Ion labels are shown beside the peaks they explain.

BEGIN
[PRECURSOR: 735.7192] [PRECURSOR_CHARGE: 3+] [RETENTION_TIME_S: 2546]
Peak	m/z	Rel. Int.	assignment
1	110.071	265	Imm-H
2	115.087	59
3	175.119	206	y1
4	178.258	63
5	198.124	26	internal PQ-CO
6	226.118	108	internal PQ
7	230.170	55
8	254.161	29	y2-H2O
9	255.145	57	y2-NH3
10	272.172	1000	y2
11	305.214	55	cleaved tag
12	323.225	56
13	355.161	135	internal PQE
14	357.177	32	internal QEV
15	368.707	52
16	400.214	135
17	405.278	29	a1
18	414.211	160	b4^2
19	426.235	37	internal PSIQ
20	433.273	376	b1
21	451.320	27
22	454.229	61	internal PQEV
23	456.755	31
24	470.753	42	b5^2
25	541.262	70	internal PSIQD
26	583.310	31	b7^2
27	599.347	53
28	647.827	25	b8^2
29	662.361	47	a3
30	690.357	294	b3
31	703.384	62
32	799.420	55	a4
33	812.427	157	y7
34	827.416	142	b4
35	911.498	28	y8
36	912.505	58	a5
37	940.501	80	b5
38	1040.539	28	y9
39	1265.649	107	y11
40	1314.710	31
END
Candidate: (tmtpro)-QPC(cam)HLPQEVPSIQDPR (confidence 99%)
PTMs: a TMTpro tag on the N-terminus and carbamidomethylation on C3 | Formula: C89[13C]7H154N26[15N]2O29S | Calculated mass: 2204.1333 Da | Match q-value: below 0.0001 | Protein: Papilin (Papln, Q9EPX2) | Stretches of unproven order: P2-C3, P6-Q7, P10-D14

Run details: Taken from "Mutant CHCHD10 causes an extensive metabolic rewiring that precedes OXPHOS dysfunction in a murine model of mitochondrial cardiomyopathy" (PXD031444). Sample organism: Mus musculus. Digestion of the proteins employed trypsin. The instrument in this experiment was Orbitrap Fusion Lumos; ions were fragmented by HCD.